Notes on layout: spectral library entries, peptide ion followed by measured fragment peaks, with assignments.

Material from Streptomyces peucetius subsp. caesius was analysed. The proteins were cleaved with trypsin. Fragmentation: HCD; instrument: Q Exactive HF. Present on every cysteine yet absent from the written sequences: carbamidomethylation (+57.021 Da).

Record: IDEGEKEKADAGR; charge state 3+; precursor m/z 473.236
115.087	28	?
129.102	67	?
143.082	29	?
175.119	10	y1
183.113	14	?
201.123	28	a2
214.119	19	?
217.081	12	internal-DE-CO
224.758	20	?
229.118	27	b2
232.143	7	y2
240.134	15	?
242.468	7	?
245.077	22	internal-DE
282.936	9	?
301.500	12	?
302.097	11	internal-DEG
303.177	100	y3
370.723	12	?
378.917	12	?
402.724	19	?
418.205	25	y4
431.141	11	internal-DEGE
437.741	18	y8++
438.240	22	?
489.245	38	y5
530.776	47	y10++
555.244	9	?
570.336	15	?
586.291	42	y11-H2O++
595.292	42	y11++
617.331	33	y6
634.334	20	?
643.804	12	y12-H2O++
644.295	10	y12-NH3++
652.805	74	y12++
733.403	11	?
740.434	15	?
746.378	47	y7
804.440	23	?
874.479	23	y8
Reliability: secure, 99%